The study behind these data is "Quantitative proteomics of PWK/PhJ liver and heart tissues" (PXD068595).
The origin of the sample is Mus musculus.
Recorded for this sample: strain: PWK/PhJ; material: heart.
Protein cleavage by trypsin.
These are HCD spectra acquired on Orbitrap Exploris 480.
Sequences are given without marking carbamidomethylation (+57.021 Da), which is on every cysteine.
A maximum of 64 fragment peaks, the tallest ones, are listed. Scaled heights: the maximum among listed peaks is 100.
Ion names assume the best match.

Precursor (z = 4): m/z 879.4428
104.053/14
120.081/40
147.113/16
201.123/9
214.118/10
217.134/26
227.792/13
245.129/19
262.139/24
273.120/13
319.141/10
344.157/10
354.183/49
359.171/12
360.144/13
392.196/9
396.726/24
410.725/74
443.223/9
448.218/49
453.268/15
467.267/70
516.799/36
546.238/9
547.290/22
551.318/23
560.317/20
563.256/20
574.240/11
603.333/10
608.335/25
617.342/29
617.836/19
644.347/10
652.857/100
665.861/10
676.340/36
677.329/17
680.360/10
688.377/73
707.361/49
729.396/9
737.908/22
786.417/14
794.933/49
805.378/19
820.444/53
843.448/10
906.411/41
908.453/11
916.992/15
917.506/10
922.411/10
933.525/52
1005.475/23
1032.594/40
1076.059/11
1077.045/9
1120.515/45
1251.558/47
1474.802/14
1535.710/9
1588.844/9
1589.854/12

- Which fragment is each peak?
  147.11 y1 +K, 262.14 y2 +D, 448.22 y3 +W, 547.29 y4 +V, 805.38 y6 +EE, 906.41 y7 +T, 1005.48 y8 +V, 1120.52 y9 +D, 1251.56 y10 +M, 1535.71 y13 +GNL, 707.36 b6, 354.18 b6++, 820.44 b7 +I, 410.73 b7++, 933.53 b8 +L, 467.27 b8++, 1032.59 b9 +V, 516.80 b9++, 560.32 b10++ +S, 617.34 b11++ +N, 652.86 b12++ +A, 688.38 b13++ +A, 1474.80 b14 +V, 737.91 b14++, 1588.84 b15 +N, 794.93 b15++, 843.45 b16++ +P, 916.99 b17++ +F, 1076.06 b20++ +FGN, 551.32 b10-H2O++, 608.34 b11-H2O++, 644.35 b12-NH3++, 729.40 b14-NH3++, 786.42 b15-NH3++, 201.12 int VT, 214.12 int VN, 217.13 int PF-CO, 245.13 int PF, 273.12 int SNA, 319.14 int FGN, 344.16 int SNAA, 359.17 int NPF, 392.20 int PFF, 676.34 int PFFGNL, 104.05 imm. M, 120.08 imm. F, 1589.85 b15 iso1

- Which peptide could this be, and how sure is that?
  RHQGIDILVSNAAVNPFFGNLMDVTEEVWDK (0.99)

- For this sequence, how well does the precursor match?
  The calculated value is m/z 879.4410, and the resulting error is +2.0 ppm.

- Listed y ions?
  y1, y2, y3, y4, y6, y7, y8, y9, y10 and y13.

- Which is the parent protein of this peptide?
  Dehydrogenase/reductase SDR family member 4 (Dhrs4, Q99LB2), residues 107 to 137.

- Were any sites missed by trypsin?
  Uncut after R1; total 1.